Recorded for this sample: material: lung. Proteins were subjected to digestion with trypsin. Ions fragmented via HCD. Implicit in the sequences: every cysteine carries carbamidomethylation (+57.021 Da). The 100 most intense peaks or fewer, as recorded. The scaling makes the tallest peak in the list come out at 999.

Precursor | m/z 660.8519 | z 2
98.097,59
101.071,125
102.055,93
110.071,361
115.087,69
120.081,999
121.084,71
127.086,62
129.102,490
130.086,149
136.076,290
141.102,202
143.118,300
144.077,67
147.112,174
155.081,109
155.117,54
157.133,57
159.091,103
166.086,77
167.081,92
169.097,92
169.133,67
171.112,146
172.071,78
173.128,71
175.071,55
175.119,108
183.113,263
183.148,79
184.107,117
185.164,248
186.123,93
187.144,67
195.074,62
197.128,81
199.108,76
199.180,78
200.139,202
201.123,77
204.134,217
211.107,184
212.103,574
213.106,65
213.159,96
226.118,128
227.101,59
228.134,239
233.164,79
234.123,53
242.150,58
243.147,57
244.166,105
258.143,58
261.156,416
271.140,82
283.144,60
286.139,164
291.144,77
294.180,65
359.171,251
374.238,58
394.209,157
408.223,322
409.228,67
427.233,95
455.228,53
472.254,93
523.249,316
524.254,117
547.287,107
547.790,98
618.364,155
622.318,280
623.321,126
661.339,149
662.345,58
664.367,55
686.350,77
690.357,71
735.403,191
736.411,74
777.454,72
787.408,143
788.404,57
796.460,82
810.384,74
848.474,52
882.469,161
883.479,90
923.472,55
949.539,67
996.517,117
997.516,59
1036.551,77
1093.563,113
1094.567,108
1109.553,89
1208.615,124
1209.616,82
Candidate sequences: unidentified